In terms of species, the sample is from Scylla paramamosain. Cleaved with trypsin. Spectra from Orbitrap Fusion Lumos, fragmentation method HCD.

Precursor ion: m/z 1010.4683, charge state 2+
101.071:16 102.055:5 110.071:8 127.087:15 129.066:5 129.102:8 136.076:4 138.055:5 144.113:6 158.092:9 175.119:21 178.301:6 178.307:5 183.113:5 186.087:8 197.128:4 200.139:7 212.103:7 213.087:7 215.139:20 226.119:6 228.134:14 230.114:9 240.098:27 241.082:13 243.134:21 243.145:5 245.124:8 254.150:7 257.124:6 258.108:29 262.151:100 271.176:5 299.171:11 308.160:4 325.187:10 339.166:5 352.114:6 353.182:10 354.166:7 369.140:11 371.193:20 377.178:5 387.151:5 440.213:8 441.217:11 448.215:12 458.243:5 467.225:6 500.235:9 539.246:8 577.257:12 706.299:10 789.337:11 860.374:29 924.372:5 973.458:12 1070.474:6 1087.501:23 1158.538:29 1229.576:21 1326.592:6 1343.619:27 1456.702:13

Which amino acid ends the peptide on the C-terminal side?
R = arginine.

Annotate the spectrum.
imm(Q) (101.07), imm(E) (102.06), y1-NH3 (158.09), y1 (175.12), a2 (215.14), b2 (243.13), y2-NH3 (245.12), internal NAA (257.12), y2 (262.15), internal LNA (299.17), b3-H2O (353.18), b3-NH3 (354.17), internal EQE-H2O (369.14), b3 (371.19), y3 (377.18), internal EQE (387.15), y4 (448.22), b4 (500.24), y5 (577.26), y6 (706.30), y7-CH4SO (789.34), y8-CH4SO (860.37), y8 (924.37), y9-CH4SO (973.46), y10-CH4SO (1087.50), y11-CH4SO (1158.54), y12-CH4SO (1229.58), y13-CH4SO (1343.62), y14-CH4SO (1456.70)

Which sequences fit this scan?
#1 LEQELNAANIAM(ox)EEADSR (prob. 99%)

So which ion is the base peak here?
The signal at m/z 262.151 is annotated y2: the last 2 residues (SR), charge 1+.

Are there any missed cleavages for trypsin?
No missed cleavages.

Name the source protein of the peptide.
Myosin motor domain-containing protein (O3P69_018921, A0AAW0SHC1), residues 945 to 962.